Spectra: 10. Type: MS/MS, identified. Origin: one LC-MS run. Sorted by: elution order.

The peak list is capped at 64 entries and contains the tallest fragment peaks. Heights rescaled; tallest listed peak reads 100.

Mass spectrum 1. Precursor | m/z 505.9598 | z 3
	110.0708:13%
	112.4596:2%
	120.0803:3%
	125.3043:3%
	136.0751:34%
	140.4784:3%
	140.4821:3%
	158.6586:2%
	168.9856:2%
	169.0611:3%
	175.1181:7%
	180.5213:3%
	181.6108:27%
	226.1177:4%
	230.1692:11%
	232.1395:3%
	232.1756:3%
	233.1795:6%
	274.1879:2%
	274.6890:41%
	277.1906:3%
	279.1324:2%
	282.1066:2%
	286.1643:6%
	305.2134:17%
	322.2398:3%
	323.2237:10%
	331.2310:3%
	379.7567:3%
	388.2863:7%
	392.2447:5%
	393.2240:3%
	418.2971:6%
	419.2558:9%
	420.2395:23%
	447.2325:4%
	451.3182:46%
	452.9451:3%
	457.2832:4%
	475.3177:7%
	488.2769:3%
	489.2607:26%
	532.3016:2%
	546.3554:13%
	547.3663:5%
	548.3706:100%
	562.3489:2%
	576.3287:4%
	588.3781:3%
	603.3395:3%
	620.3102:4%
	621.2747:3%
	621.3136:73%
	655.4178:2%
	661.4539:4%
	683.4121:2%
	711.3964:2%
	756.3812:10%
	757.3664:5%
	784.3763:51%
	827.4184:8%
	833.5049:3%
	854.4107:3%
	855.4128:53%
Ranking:
1) [TMTpro]-NSDYAIPK[TMTpro] | 98%
Share of listed intensity explained: 66%
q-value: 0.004
Fragment ions: 451.3182: y1; 548.3706: y2; 274.6890: y2^2; 661.4539: y3; 331.2310: y3^2; 419.2558: b1; 621.3136: b3; 784.3763: b4; 855.4128: b5; 488.2769: b2-H2O; 489.2607: b2-NH3; 756.3812: a4; 827.4184: a5; 136.0751: immonium Y; 305.2134: cleaved tag

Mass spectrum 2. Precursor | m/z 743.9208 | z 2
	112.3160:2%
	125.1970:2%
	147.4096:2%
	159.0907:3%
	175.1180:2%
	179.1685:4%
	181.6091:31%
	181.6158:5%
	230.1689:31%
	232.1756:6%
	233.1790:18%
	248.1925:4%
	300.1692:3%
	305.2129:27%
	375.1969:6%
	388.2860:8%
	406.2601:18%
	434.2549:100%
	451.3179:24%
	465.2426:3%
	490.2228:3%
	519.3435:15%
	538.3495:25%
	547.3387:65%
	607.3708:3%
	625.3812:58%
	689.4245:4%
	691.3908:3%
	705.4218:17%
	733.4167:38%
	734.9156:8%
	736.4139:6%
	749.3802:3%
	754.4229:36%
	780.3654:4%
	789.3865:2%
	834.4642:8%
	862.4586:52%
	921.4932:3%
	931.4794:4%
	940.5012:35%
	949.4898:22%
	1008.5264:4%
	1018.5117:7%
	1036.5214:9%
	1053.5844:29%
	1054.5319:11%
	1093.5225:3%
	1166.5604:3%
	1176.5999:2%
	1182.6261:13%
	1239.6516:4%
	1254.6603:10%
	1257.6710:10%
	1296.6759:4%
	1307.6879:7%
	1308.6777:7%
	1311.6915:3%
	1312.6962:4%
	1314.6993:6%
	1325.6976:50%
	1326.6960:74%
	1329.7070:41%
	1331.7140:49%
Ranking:
1) [TMTpro]-ELWESSK[TMTpro] | 99%
Share of listed intensity explained: 58%
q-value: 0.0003
Fragment ions: 451.3179: y1; 538.3495: y2; 625.3812: y3; 754.4229: y4; 940.5012: y5; 1053.5844: y6; 434.2549: b1; 547.3387: b2; 733.4167: b3; 862.4586: b4; 949.4898: b5; 1036.5214: b6; 607.3708: y3-H2O; 736.4139: y4-H2O; 931.4794: b5-H2O; 1018.5117: b6-H2O; 406.2601: a1; 519.3435: a2; 705.4218: a3; 834.4642: a4; 921.4932: a5; 1008.5264: a6; 734.9156: prec-H2O^2; 300.1692: internal-LW; 159.0907: immonium W; 305.2129: cleaved tag

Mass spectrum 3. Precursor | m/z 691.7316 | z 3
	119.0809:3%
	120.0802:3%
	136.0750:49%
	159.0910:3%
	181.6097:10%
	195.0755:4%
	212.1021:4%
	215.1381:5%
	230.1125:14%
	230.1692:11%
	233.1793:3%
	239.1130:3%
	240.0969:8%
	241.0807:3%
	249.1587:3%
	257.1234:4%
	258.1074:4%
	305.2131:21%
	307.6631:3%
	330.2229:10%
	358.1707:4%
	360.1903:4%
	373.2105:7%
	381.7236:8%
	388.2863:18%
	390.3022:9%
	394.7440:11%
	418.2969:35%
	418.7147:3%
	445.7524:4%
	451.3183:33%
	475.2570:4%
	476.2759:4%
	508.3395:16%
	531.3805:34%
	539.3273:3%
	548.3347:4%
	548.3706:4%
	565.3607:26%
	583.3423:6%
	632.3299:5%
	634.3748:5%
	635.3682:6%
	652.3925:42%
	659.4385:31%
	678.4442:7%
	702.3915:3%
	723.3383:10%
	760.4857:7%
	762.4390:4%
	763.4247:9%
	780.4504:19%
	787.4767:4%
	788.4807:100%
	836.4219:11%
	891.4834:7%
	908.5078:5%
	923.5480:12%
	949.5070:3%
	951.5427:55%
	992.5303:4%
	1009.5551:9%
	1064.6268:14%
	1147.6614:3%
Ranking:
1) [TMTpro]-ILQEYITQQSNK[TMTpro] | 99%
Share of listed intensity explained: 76%
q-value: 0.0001
Fragment ions: 451.3183: y1; 565.3607: y2; 652.3925: y3; 780.4504: y4; 908.5078: y5; 1009.5551: y6; 418.2969: b1; 531.3805: b2; 659.4385: b3; 788.4807: b4; 951.5427: b5; 1064.6268: b6; 548.3347: y2-NH3; 635.3682: y3-NH3; 762.4390: y4-H2O; 763.4247: y4-NH3; 381.7236: y4-H2O^2; 891.4834: y5-NH3; 445.7524: y5-H2O^2; 992.5303: y6-NH3; 1147.6614: b7-H2O; 390.3022: a1; 760.4857: a4; 923.5480: a5; 212.1021: internal-TQ-H2O; 215.1381: internal-IT; 230.1125: internal-TQ; 240.0969: internal-QE-H2O; 257.1234: internal-QQ; 258.1074: internal-QE; 358.1707: internal-TQQ; 136.0750: immonium Y; 305.2131: cleaved tag
Further peaks fit a co-eluting peptide: [TMTpro]-GNSC[Carbamidomethyl]ILADEMGLGK[TMTpro] (3+, m/z 691.70): 476.2759: b2; 508.3395: y2; 678.4442: y4; 723.3383: b4; 836.4219: b5; 949.5070: b6

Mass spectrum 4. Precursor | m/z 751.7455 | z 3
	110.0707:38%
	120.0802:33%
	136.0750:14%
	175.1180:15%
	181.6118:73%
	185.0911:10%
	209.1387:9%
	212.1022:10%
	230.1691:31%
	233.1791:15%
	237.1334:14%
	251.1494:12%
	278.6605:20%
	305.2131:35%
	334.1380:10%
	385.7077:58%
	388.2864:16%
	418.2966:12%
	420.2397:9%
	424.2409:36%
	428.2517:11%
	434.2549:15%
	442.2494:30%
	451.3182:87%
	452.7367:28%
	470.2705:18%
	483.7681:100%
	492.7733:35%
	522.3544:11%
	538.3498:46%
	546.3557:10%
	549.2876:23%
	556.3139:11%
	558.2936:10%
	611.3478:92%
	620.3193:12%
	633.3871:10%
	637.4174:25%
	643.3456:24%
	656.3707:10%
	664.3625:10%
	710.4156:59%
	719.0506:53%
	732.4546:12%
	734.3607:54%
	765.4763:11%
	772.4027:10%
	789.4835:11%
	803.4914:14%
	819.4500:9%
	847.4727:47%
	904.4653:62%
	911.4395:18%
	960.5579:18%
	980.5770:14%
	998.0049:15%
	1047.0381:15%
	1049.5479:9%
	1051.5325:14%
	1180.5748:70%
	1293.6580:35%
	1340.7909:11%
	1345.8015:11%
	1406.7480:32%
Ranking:
1) [TMTpro]-EGENIGFEIIHVC[Carbamidomethyl]K[TMTpro] | 99%
Share of listed intensity explained: 47%
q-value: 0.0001
Fragment ions: 451.3182: y1; 611.3478: y2; 710.4156: y3; 847.4727: y4; 424.2409: y4^2; 960.5579: y5; 434.2549: b1; 620.3193: b3; 734.3607: b4; 904.4653: b6; 1051.5325: b7; 1180.5748: b8; 1293.6580: b9; 1406.7480: b10; 772.4027: b11^2; 209.1387: internal-HV-CO; 237.1334: internal-HV; 251.1494: internal-IH; 334.1380: internal-GFE; 110.0707: immonium H; 120.0802: immonium F; 305.2131: cleaved tag

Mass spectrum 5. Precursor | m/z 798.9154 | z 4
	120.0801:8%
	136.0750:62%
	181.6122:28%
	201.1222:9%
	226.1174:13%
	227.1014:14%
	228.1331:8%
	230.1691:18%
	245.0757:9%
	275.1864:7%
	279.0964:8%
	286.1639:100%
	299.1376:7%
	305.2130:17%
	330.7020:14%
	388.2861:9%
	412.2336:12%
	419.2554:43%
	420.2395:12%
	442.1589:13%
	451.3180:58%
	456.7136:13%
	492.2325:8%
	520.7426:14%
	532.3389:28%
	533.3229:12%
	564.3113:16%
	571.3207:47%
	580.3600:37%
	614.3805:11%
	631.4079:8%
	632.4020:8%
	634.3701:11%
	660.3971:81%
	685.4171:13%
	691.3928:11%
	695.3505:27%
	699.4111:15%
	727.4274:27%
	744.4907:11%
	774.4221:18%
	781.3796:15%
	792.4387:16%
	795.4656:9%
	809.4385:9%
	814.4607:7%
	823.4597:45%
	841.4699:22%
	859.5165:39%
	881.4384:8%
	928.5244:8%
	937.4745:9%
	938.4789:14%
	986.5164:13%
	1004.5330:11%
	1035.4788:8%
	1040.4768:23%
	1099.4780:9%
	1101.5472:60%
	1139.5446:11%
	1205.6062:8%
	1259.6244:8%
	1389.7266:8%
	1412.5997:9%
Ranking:
1) [TMTpro]-DITGTLSNPEVFNYGVETHEAYK[TMTpro] | 90%
Share of listed intensity explained: 21%
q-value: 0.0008
Fragment ions: 451.3180: y1; 614.3805: y2; 685.4171: y3; 814.4607: y4; 881.4384: y12^2; 420.2395: b1; 533.3229: b2; 634.3701: b3; 691.3928: b4; 792.4387: b5; 774.4221: b5-H2O; 120.0801: immonium F; 136.0750: immonium Y; 305.2130: cleaved tag

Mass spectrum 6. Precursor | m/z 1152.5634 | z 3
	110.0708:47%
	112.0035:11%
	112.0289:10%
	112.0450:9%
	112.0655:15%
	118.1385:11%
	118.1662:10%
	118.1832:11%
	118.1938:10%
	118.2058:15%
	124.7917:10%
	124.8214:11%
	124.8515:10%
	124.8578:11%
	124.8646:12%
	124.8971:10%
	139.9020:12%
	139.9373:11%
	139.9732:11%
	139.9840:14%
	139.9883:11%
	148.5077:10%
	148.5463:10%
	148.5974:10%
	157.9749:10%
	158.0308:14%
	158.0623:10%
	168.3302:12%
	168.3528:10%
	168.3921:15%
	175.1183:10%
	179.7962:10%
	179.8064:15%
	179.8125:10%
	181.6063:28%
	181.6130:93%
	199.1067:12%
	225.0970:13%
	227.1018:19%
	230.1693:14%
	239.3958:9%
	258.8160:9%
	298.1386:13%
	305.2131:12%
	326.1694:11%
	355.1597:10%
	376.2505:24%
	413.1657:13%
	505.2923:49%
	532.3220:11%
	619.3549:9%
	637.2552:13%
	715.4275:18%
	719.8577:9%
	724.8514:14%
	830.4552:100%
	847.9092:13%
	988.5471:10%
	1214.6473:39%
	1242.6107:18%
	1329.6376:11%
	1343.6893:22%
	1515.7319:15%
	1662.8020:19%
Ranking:
1) [TMTpro]-AEPLDPEADSHVEVFGDEPEQQLSPIFR | 99%
Share of listed intensity explained: 51%
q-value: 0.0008
Fragment ions: 175.1183: y1; 532.3220: y4; 619.3549: y5; 988.5471: y8; 1214.6473: y10; 1343.6893: y11; 1515.7319: y13; 1662.8020: y14; 376.2505: b1; 505.2923: b2; 715.4275: b4; 830.4552: b5; 1242.6107: b9; 1329.6376: b10; 847.9092: b13^2; 724.8514: b11-H2O^2; 199.1067: internal-EP-CO; 225.0970: internal-SH; 227.1018: internal-EP; 298.1386: internal-PEA; 326.1694: internal-PLD; 355.1597: internal-PEQ; 413.1657: internal-DPEA; 637.2552: internal-PEADSH; 110.0708: immonium H; 305.2131: cleaved tag

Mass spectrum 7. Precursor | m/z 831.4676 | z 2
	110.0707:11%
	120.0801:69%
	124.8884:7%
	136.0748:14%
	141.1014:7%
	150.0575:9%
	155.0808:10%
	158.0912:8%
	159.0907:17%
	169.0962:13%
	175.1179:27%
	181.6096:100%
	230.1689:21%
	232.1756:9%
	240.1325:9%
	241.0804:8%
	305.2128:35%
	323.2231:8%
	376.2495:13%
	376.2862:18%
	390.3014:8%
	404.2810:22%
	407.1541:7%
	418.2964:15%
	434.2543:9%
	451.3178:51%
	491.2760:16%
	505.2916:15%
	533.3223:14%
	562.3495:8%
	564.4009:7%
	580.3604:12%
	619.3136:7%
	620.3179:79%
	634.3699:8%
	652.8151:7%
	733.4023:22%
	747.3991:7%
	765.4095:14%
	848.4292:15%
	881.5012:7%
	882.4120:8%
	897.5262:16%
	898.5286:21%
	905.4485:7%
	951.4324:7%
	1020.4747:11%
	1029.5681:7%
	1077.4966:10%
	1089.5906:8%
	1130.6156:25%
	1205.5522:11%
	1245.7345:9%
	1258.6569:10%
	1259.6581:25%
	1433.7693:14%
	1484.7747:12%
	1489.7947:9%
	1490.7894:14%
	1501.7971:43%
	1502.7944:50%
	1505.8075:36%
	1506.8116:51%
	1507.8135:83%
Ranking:
1) [TMTpro]-VETMPGLGWVLR | 90%
Share of listed intensity explained: 16%
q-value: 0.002
Fragment ions: 175.1179: y1; 897.5262: y8; 1258.6569: y11; 404.2810: b1; 533.3223: b2; 634.3699: b3; 765.4095: b4; 1089.5906: b8; 158.0912: y1-NH3; 747.3991: b4-H2O; 376.2862: a1; 159.0907: immonium W; 305.2128: cleaved tag

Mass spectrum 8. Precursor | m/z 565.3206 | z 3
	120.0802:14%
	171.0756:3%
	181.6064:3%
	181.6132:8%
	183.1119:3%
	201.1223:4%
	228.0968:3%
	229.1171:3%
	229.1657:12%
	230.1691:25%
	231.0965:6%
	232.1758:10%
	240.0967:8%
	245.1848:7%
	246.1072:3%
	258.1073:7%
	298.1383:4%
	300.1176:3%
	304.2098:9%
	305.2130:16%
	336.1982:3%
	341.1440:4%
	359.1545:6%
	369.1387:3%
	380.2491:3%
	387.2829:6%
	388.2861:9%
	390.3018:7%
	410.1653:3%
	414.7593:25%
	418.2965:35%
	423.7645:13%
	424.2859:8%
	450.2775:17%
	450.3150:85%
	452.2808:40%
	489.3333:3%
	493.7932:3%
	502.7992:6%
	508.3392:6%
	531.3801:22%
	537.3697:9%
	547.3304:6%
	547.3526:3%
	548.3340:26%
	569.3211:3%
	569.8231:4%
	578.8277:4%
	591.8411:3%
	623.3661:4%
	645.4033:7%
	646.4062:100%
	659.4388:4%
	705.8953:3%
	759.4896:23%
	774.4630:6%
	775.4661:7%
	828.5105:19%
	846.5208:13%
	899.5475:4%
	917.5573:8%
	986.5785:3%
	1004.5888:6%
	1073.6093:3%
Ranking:
1) [TMTpro]-LLDISASSTEQIL | 99%
Share of listed intensity explained: 39%
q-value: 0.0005
Fragment ions: 245.1848: y2; 418.2965: b1; 531.3801: b2; 646.4062: b3; 759.4896: b4; 846.5208: b5; 917.5573: b6; 1004.5888: b7; 828.5105: b5-H2O; 899.5475: b6-H2O; 986.5785: b7-H2O; 1073.6093: b8-H2O; 390.3018: a1; 228.0968: internal-SAS-H2O; 246.1072: internal-SAS; 341.1440: internal-TEQ-H2O; 359.1545: internal-TEQ; 305.2130: cleaved tag

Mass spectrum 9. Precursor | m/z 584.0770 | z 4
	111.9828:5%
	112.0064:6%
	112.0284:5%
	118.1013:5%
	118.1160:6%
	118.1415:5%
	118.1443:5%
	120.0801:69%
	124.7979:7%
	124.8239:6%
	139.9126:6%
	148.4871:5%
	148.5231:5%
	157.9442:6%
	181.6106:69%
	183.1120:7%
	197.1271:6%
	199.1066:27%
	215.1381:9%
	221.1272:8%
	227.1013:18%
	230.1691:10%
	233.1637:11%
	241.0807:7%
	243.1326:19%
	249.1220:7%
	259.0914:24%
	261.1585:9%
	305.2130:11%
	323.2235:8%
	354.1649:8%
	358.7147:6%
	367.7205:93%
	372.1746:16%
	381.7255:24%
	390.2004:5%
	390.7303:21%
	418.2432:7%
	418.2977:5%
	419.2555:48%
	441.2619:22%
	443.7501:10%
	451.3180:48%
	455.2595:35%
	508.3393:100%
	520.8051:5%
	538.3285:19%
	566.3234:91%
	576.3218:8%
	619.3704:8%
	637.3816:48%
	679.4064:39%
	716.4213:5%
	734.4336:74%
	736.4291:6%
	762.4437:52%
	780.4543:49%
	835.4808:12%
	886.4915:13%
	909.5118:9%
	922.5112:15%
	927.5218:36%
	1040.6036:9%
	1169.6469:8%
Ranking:
1) [TMTpro]-NFLTFLEELSTPEGK[TMTpro] | 99%
Share of listed intensity explained: 77%
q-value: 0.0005
Fragment ions: 451.3180: y1; 508.3393: y2; 637.3816: y3; 734.4336: y4; 367.7205: y4^2; 835.4808: y5; 418.2432: y5^2; 922.5112: y6; 419.2555: b1; 566.3234: b2; 679.4064: b3; 780.4543: b4; 927.5218: b5; 1040.6036: b6; 1169.6469: b7; 619.3704: y3-H2O; 716.4213: y4-H2O; 358.7147: y4-H2O^2; 762.4437: b4-H2O; 909.5118: b5-H2O; 538.3285: a2; 197.1271: internal-LT-H2O; 199.1066: internal-TP; 215.1381: internal-LT; 221.1272: internal-TF-CO; 227.1013: internal-PE; 233.1637: internal-FL-CO; 241.0807: internal-EE-H2O; 243.1326: internal-LE; 249.1220: internal-TF; 259.0914: internal-EE; 261.1585: internal-FL; 354.1649: internal-LEE-H2O; 372.1746: internal-LEE; 390.2004: internal-FLE; 120.0801: immonium F; 305.2130: cleaved tag

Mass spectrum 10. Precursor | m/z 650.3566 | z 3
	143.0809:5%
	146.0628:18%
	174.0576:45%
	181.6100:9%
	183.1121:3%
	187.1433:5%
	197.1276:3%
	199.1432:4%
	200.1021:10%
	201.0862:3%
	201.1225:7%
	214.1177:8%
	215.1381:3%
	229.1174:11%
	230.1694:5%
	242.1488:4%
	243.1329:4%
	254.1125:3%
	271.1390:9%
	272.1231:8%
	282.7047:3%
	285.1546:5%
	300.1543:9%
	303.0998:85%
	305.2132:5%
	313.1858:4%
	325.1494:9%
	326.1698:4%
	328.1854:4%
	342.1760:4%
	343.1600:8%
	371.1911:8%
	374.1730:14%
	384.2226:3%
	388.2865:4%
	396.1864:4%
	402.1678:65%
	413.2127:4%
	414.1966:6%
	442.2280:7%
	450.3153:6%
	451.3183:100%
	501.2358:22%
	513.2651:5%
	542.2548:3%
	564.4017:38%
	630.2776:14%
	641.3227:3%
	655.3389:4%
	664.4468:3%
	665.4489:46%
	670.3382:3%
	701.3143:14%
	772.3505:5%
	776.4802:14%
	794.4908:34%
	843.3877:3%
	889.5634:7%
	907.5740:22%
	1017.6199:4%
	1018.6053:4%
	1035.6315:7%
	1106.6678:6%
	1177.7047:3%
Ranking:
1) [Acetyl]-MEVVEAAAAQLETLK[TMTpro] | 99%
Share of listed intensity explained: 90%
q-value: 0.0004
Fragment ions: 451.3183: y1; 564.4017: y2; 282.7047: y2^2; 665.4489: y3; 794.4908: y4; 907.5740: y5; 1035.6315: y6; 1106.6678: y7; 1177.7047: y8; 174.0576: b1; 303.0998: b2; 402.1678: b3; 501.2358: b4; 630.2776: b5; 701.3143: b6; 772.3505: b7; 843.3877: b8; 776.4802: y4-H2O; 889.5634: y5-H2O; 1017.6199: y6-H2O; 1018.6053: y6-NH3; 146.0628: a1; 374.1730: a3; 143.0809: internal-AA; 187.1433: internal-TL-CO; 197.1276: internal-TL-H2O; 199.1432: internal-VV; 200.1021: internal-AQ; 201.0862: internal-EA; 201.1225: internal-EV-CO; 214.1177: internal-AAA; 215.1381: internal-TL; 229.1174: internal-EV; 242.1488: internal-QL; 243.1329: internal-LE; 254.1125: internal-EAA-H2O; 271.1390: internal-AAQ; 272.1231: internal-EAA; 285.1546: internal-AAAA; 300.1543: internal-VEA; 313.1858: internal-AQL; 328.1854: internal-EVV; 342.1760: internal-AAAQ; 343.1600: internal-EAAA; 371.1911: internal-QLE; 384.2226: internal-AAQL; 442.2280: internal-AQLE; 305.2132: cleaved tag

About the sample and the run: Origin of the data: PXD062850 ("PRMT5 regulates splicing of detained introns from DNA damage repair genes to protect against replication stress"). This one is from Homo sapiens. The study asks why Merkel cell carcinoma cells are sensitive to PRMT5 inhibition. Cells were treated with a PRMT5 inhibitor for 4, 8 or 12 days and profiled by multiplexed TMT proteomics, alongside CRISPR screening and transcriptome analysis of detained intron splicing. Urea lysis, reduction and alkylation, chloroform-methanol precipitation, LysC/trypsin digestion, TMT labelling, basic pH reversed-phase fractionation (96 concatenated to 24, 12 analysed), LC-MS/MS on Orbitrap Eclipse. Sample details: material: Merkel cell carcinoma cells. The digest was prepared with trypsin. These are HCD spectra acquired on Orbitrap Eclipse.